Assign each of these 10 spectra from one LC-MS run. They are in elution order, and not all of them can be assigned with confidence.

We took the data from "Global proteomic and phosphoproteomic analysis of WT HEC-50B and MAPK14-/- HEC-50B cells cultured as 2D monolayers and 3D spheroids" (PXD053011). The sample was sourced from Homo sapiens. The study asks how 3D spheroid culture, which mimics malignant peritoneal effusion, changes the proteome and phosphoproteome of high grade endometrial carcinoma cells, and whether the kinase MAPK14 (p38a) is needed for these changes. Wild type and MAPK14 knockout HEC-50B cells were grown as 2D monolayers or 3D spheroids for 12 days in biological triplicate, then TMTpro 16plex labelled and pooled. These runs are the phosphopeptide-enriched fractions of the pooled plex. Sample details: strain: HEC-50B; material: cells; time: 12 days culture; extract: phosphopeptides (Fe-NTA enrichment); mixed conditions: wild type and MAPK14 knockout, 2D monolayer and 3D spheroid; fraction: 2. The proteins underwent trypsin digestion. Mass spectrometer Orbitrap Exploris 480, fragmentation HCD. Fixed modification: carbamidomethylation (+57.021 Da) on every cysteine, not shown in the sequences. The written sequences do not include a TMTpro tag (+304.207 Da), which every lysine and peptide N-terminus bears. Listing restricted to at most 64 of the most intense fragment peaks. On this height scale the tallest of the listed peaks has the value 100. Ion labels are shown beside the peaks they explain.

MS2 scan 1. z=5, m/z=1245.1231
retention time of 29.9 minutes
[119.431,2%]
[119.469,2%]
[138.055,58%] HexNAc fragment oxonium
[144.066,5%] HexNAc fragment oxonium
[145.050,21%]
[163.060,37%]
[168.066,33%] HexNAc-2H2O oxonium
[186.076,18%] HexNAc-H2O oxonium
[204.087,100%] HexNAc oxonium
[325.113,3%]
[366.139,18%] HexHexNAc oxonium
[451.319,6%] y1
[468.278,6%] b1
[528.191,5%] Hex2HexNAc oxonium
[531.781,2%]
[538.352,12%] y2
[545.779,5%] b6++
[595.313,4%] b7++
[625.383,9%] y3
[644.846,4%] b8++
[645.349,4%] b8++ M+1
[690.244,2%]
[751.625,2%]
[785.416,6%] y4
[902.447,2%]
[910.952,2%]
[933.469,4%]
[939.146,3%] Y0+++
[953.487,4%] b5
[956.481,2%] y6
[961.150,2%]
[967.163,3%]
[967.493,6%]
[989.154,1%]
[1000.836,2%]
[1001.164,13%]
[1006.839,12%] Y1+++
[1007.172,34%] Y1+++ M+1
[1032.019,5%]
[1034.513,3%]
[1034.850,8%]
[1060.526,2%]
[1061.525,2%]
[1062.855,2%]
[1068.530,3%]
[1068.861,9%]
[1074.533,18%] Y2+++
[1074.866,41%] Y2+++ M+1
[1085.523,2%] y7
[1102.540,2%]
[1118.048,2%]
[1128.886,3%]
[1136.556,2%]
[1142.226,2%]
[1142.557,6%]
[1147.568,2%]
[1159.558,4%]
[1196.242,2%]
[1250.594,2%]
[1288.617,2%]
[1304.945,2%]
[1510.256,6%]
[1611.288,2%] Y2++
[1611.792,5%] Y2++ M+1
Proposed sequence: YPHNHHVVNNTLEGNCSSK with an N-glycan of about 3406 Da, composition not settled (0.90)

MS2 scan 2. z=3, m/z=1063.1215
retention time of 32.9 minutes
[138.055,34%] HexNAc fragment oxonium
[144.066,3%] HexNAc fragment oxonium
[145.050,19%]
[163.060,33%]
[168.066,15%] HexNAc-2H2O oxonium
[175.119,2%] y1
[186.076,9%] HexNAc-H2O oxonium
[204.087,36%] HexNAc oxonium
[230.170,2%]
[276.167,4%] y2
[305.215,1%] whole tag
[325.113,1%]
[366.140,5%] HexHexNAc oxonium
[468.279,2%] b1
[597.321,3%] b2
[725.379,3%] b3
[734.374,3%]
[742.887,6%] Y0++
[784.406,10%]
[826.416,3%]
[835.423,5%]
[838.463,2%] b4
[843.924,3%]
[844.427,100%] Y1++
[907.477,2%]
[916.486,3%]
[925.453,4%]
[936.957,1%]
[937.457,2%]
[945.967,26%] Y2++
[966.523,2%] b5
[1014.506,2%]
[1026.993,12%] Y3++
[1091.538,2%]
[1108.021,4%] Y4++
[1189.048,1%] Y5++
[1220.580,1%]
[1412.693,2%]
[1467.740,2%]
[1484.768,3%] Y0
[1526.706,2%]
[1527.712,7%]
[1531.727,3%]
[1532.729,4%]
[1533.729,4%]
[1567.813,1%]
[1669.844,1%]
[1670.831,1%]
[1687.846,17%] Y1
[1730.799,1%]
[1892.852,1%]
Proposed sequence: YEQLQN(+1702.58)ETR (0.90)

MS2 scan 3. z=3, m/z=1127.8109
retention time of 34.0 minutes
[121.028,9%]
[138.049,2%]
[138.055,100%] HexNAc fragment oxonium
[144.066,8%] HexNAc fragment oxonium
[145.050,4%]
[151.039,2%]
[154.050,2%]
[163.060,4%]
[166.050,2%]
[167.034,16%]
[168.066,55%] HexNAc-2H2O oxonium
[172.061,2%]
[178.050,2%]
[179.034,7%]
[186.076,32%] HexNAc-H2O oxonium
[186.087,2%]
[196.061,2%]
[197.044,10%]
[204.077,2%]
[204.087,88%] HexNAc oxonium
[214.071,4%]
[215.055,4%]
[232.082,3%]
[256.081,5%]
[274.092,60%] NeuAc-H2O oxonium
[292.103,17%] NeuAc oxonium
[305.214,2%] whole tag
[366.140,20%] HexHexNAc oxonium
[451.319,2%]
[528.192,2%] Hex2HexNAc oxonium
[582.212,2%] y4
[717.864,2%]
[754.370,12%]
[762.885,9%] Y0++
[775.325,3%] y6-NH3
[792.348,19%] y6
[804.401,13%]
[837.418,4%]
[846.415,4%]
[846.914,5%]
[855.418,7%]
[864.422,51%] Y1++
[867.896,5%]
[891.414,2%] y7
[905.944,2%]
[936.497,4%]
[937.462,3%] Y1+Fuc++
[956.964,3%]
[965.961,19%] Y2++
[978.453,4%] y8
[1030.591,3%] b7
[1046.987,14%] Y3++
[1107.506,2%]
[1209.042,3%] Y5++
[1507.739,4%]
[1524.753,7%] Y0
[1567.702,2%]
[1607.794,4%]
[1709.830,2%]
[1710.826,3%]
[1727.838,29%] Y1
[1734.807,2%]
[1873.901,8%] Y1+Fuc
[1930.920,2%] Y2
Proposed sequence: N(+1856.66)QSVPLSCCR (0.90)

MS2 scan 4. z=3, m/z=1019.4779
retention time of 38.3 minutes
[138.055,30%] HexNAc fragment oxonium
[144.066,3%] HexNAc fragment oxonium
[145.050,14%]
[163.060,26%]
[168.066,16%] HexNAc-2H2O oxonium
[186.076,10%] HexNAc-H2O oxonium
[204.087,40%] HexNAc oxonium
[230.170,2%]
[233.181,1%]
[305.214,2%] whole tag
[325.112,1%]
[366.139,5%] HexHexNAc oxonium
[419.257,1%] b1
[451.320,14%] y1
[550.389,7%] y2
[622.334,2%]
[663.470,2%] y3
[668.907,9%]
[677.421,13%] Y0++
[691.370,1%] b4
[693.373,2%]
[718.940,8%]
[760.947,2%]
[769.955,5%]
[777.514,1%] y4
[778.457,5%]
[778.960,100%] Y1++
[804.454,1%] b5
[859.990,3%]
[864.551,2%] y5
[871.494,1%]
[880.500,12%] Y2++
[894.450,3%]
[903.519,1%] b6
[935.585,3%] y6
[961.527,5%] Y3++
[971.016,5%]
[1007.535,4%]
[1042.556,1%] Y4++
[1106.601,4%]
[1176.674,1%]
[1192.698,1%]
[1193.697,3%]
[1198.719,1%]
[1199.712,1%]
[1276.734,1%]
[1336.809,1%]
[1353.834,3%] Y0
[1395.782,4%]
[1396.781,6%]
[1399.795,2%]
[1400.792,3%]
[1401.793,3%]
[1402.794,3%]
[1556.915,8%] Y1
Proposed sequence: N(+1702.58)ASNLVK (0.90)

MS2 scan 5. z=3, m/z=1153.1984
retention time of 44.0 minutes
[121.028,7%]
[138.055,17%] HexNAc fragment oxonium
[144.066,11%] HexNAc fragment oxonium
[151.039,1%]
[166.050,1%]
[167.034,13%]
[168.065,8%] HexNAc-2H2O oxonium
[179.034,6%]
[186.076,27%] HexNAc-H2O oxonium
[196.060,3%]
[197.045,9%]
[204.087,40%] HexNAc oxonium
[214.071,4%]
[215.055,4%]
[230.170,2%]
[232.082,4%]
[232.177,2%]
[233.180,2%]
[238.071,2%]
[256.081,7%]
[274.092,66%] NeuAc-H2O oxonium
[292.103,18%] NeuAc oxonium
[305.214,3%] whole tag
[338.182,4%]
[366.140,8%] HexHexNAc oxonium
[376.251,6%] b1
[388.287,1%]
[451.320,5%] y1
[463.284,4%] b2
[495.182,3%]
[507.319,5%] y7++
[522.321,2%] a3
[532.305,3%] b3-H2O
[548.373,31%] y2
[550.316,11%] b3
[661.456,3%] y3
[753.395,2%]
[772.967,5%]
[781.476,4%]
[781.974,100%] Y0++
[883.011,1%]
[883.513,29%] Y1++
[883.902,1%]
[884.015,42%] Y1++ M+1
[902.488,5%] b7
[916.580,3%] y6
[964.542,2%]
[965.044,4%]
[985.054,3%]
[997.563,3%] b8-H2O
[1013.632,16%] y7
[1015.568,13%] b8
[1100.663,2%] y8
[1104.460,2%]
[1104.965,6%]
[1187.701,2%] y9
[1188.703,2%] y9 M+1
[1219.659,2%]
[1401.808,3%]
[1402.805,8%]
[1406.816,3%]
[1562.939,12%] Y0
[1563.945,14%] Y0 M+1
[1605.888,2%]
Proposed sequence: ASSPPGTLPK, carrying O-linked sugar of composition HexNAc2Hex2NeuAc4 (+1894.646 Da) at an undetermined site (0.90)

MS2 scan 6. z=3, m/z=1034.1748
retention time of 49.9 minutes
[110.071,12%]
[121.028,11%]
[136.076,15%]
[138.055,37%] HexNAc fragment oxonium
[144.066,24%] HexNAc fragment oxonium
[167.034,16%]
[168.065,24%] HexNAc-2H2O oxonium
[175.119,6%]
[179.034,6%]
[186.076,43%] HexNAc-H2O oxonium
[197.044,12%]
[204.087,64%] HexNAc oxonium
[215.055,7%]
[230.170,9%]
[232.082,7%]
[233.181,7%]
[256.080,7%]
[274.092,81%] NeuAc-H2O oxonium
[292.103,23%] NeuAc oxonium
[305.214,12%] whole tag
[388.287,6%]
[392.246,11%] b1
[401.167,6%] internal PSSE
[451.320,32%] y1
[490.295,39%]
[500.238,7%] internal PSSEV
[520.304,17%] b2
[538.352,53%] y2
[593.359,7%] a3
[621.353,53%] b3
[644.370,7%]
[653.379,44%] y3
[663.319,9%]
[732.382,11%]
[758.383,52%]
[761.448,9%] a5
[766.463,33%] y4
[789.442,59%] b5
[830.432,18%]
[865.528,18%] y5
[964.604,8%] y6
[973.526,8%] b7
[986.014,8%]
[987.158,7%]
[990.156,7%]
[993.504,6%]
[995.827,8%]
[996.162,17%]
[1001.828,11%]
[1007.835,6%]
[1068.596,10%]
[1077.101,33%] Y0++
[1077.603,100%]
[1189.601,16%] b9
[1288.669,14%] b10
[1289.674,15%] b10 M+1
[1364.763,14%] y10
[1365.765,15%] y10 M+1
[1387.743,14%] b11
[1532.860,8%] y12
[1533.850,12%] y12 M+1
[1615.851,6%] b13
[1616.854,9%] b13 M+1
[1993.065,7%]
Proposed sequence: SQTPAPSSEVVLDSK and O-linked sugar of composition HexNAc1Hex1NeuAc2 (+947.323 Da), position not fixed by the fragments (0.90)

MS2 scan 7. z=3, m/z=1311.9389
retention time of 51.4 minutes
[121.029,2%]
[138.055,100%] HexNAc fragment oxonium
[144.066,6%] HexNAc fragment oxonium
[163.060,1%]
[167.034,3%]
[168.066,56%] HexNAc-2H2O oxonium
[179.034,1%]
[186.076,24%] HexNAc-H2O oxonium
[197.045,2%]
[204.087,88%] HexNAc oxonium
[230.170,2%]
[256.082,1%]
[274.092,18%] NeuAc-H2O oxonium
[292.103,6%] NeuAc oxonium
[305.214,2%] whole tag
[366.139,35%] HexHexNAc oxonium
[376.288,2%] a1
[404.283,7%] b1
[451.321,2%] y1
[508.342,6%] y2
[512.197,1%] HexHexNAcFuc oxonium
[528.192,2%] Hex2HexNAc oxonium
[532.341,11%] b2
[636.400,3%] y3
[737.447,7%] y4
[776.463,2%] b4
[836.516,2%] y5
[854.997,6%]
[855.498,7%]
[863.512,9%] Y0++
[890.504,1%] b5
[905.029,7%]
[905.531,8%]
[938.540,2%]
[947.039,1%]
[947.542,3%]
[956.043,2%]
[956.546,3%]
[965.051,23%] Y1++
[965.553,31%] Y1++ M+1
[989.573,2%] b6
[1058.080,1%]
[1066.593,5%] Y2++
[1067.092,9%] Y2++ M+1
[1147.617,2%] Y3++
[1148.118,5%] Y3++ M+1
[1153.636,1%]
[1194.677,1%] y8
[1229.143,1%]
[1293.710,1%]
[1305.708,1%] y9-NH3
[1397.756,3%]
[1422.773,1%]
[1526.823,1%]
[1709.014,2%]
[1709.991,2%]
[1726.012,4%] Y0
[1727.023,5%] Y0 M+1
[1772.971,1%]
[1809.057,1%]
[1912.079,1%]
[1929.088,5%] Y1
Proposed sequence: VQPFNVTQGK carrying about 2206 Da of N-glycan of unsettled composition, taking the precursor as the M+2 isotope peak (0.90)

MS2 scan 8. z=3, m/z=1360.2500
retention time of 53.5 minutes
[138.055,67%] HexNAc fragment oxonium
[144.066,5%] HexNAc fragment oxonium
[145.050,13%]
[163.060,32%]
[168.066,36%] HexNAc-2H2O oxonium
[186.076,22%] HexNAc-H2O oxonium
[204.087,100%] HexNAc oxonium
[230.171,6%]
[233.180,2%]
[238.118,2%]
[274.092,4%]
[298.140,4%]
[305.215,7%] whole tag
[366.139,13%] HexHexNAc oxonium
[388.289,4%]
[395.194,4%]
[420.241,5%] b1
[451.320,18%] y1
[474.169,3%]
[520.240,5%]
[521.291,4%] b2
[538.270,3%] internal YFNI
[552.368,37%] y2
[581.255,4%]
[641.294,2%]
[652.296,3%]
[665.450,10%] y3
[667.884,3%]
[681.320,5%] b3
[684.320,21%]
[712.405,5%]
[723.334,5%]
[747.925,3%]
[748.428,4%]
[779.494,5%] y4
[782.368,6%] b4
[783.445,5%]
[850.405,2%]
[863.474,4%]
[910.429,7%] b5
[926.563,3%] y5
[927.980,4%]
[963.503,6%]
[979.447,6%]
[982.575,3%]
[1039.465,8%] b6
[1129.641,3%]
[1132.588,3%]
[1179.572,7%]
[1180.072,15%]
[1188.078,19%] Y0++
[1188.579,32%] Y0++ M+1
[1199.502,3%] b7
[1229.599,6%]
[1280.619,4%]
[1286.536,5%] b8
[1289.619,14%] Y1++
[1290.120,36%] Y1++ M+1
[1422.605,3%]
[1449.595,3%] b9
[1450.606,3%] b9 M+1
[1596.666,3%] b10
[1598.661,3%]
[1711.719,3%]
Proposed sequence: DTCTQECSYFN(+1702.58)ITK selected as M+1 (0.90)

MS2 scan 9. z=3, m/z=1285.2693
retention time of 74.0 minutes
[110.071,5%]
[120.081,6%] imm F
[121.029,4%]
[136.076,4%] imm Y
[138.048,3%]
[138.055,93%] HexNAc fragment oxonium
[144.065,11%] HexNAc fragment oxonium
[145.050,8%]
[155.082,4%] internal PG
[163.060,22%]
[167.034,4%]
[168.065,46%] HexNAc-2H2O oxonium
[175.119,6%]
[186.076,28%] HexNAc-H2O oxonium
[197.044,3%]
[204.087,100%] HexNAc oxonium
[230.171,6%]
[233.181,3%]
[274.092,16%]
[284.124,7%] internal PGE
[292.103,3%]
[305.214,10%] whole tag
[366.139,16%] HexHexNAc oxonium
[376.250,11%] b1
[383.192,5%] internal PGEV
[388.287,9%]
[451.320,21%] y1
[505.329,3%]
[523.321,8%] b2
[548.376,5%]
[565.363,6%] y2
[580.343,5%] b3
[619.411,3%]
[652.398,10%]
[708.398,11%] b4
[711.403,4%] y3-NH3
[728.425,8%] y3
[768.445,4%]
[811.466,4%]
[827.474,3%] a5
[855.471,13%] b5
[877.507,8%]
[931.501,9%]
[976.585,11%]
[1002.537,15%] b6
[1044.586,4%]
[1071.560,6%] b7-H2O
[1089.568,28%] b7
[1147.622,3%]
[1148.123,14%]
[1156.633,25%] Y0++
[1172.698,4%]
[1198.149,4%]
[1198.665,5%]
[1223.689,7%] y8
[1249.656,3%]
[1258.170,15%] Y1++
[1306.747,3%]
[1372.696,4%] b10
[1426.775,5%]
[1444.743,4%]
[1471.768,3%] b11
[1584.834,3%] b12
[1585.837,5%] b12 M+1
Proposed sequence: AFGQFFSPGEVIYNK plus an N-glycan near 1541 Da; its composition is open, taking the precursor as the M+1 isotope peak (0.90)

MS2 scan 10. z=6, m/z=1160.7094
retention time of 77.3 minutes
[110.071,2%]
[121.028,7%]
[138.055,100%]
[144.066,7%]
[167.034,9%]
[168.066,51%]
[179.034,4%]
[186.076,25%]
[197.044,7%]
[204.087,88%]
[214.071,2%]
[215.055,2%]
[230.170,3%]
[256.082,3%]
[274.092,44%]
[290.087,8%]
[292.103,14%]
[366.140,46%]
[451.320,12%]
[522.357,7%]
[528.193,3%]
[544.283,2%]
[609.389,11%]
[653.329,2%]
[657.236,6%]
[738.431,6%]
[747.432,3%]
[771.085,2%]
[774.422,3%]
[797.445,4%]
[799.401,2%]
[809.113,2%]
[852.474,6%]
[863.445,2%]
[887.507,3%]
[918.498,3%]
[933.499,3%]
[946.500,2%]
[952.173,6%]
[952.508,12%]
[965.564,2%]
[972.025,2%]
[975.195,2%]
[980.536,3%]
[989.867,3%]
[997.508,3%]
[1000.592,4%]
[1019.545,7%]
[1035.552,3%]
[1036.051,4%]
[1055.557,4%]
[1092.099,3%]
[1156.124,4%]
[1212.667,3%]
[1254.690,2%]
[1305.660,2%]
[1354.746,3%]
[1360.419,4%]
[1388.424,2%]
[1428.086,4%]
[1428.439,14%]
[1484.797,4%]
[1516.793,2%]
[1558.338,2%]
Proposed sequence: no reliable match